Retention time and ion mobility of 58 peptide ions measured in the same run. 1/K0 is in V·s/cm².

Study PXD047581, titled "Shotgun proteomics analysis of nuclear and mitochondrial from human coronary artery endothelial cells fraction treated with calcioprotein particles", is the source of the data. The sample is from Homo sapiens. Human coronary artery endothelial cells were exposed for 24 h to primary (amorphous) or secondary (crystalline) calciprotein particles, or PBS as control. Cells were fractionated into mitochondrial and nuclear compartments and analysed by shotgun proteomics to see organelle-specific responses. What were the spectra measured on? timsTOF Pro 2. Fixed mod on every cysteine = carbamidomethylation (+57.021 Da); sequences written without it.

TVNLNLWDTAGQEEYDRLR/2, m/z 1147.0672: 39.7 min, 1/K0 1.267
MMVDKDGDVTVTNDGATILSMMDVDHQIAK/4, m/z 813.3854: 44.8 min, 1/K0 1.035
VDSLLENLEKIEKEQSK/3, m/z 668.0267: 36.6 min, 1/K0 0.918
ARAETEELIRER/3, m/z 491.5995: 10.7 min, 1/K0 0.799
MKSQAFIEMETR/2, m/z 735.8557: 19.7 min, 1/K0 0.992
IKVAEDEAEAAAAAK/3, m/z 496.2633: 14.9 min, 1/K0 0.793
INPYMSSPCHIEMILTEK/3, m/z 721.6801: 38.9 min, 1/K0 0.888
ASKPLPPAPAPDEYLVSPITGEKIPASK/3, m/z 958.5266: 36.2 min, 1/K0 1.055
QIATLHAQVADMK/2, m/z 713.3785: 18.7 min, 1/K0 1.012
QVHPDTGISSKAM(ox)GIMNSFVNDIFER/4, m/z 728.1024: 50.3 min, 1/K0 0.849
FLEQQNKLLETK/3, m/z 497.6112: 20.9 min, 1/K0 0.770
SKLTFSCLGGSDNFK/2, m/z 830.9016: 25.8 min, 1/K0 1.074
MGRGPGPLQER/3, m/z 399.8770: 9.7 min, 1/K0 0.754
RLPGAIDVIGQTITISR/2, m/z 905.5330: 41.4 min, 1/K0 1.146
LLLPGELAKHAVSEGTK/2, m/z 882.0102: 27.5 min, 1/K0 1.187
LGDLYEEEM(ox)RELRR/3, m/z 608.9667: 21.3 min, 1/K0 0.824
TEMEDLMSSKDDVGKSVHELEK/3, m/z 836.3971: 27.4 min, 1/K0 1.007
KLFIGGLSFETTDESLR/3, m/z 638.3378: 41.0 min, 1/K0 0.842
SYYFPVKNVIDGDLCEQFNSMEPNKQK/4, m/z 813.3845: 43.2 min, 1/K0 0.973
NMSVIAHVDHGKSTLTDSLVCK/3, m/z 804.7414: 24.5 min, 1/K0 0.997
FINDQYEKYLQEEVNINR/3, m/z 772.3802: 38.9 min, 1/K0 0.979
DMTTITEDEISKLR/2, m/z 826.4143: 36.4 min, 1/K0 1.104
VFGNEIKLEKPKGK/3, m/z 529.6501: 13.6 min, 1/K0 0.857
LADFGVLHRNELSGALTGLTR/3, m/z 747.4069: 39.6 min, 1/K0 0.958
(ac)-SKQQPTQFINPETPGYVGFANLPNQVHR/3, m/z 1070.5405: 41.5 min, 1/K0 1.188
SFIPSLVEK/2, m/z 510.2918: 32.8 min, 1/K0 0.835
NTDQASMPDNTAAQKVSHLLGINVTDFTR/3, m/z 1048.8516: 45.1 min, 1/K0 1.076
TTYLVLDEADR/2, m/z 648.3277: 28.5 min, 1/K0 0.945
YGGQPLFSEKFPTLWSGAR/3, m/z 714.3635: 43.8 min, 1/K0 0.866
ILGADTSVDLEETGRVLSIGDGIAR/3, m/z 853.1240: 45.4 min, 1/K0 1.119
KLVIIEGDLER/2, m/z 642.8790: 25.3 min, 1/K0 0.977
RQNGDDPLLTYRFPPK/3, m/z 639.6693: 27.0 min, 1/K0 0.913
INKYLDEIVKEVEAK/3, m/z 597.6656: 38.3 min, 1/K0 0.855
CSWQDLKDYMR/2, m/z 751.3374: 30.0 min, 1/K0 1.040
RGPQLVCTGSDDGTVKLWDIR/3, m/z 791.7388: 33.8 min, 1/K0 0.987
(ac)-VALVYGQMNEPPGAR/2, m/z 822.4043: 41.4 min, 1/K0 1.121
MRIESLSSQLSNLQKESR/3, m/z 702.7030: 28.3 min, 1/K0 0.956
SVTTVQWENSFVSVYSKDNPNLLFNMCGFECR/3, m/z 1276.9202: 51.0 min, 1/K0 1.247
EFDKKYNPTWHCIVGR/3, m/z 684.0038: 20.9 min, 1/K0 0.883
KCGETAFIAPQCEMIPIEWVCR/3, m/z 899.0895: 46.9 min, 1/K0 0.968
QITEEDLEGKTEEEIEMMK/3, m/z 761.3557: 36.4 min, 1/K0 1.012
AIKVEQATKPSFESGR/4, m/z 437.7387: 13.5 min, 1/K0 0.811
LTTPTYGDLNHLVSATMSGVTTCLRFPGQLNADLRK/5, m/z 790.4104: 50.7 min, 1/K0 1.038
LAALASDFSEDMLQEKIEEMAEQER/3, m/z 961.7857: 48.5 min, 1/K0 1.098
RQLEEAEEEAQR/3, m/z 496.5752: 9.2 min, 1/K0 0.793
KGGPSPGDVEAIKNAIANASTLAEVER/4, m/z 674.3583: 43.2 min, 1/K0 0.930
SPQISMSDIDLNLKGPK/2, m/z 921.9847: 35.0 min, 1/K0 1.186
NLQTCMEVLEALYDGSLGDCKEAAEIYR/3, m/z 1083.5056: 51.1 min, 1/K0 1.073
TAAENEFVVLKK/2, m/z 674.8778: 19.8 min, 1/K0 0.979
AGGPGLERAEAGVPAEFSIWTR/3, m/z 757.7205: 41.0 min, 1/K0 0.904
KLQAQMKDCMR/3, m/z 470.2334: 8.7 min, 1/K0 0.797
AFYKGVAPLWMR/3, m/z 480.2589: 34.1 min, 1/K0 0.812
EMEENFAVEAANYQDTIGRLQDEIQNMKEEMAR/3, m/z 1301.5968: 51.0 min, 1/K0 1.173
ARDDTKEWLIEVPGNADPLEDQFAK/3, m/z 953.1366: 43.4 min, 1/K0 0.999
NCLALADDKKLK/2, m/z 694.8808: 12.3 min, 1/K0 1.034
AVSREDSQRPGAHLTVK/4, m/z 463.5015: 8.7 min, 1/K0 0.786
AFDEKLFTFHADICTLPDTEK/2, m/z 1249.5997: 41.6 min, 1/K0 1.324
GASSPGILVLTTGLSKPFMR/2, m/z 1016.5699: 46.2 min, 1/K0 1.293